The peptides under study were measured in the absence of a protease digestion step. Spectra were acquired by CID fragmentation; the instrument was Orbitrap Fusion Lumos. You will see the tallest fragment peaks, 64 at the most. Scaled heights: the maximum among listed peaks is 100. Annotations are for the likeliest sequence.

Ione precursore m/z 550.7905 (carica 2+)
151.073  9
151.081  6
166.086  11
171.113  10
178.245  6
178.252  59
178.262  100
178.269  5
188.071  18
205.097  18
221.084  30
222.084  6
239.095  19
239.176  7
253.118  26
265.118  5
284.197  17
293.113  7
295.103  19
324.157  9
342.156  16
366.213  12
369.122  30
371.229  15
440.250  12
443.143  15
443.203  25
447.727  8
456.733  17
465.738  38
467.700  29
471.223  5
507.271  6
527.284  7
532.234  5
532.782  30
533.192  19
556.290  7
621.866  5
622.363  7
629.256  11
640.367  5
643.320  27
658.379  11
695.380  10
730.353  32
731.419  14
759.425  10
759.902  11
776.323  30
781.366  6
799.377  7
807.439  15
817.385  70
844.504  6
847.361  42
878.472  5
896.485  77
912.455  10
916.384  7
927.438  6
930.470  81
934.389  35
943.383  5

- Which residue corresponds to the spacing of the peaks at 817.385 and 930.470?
  They sit 113.085 apart, and that matches leucine or isoleucine (L/I) (residue mass 113.084).

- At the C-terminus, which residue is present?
  That is tryptophan (W).

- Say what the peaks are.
  205.097 = y1 +W | 342.156 = y2 +H | 443.203 = y3 +T | 556.290 = y4 +L | 643.320 = y5 +S | 730.353 = y6 +S | 817.385 = y7 +S | 930.470 = y8 +L | 465.738 = y8^2 | 171.113 = b2 +AV | 284.197 = b3 +L | 371.229 = b4 +S | 658.379 = b7 +SSL | 759.425 = b8 +T | 896.485 = b9 +H | 799.377 = y7-H2O | 912.455 = y8-H2O | 456.733 = y8-H2O^2 | 440.250 = b5-H2O | 527.284 = b6-H2O | 640.367 = b7-H2O | 878.472 = b9-H2O

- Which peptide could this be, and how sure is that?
  1. AVLSSSLTHW [99%]

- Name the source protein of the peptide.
  Ragulator complex protein LAMTOR1 (LAMTOR1, Q6IAA8), residues 93 to 102.